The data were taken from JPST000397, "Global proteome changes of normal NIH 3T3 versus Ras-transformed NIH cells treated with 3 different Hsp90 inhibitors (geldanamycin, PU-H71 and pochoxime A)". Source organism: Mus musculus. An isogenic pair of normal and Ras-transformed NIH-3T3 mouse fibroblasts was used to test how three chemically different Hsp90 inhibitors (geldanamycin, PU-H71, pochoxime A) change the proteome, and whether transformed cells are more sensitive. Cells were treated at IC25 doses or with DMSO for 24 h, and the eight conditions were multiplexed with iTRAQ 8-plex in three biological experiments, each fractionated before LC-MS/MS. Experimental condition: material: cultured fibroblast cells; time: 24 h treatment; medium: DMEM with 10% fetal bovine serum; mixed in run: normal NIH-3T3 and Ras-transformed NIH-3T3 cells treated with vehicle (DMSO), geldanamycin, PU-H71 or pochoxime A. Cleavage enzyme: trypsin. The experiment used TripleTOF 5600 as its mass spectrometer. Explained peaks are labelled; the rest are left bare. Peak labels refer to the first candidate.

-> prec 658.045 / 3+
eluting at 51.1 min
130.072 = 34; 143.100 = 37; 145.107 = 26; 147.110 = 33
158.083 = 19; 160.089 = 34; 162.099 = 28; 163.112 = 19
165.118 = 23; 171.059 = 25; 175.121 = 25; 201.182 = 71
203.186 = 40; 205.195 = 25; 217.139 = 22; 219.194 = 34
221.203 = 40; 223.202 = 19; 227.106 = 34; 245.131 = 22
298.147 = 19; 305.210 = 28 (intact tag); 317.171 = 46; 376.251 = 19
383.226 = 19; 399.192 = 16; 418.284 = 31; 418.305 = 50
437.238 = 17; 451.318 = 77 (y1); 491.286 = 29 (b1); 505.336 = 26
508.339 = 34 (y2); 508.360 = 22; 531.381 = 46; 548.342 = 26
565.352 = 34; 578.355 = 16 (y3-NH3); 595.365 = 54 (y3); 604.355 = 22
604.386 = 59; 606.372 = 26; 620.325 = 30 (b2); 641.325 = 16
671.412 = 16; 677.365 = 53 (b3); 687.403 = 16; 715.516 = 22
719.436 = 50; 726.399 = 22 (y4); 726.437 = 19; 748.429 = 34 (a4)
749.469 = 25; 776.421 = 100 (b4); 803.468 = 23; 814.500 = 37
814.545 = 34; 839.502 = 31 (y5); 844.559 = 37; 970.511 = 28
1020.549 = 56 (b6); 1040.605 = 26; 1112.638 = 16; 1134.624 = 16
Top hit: [+304.2054]-WEGVPFILMSGK[+304.2054] (confidence 99%)
Modifications: an iTRAQ 8-plex tag on the N-terminus and an iTRAQ 8-plex tag on K12
Theoretical neutral mass: 1971.1113 Da
Bond coverage: 10 of 11
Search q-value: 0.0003
Protein's organism: Mus musculus
Observed mass: 1971.113 Da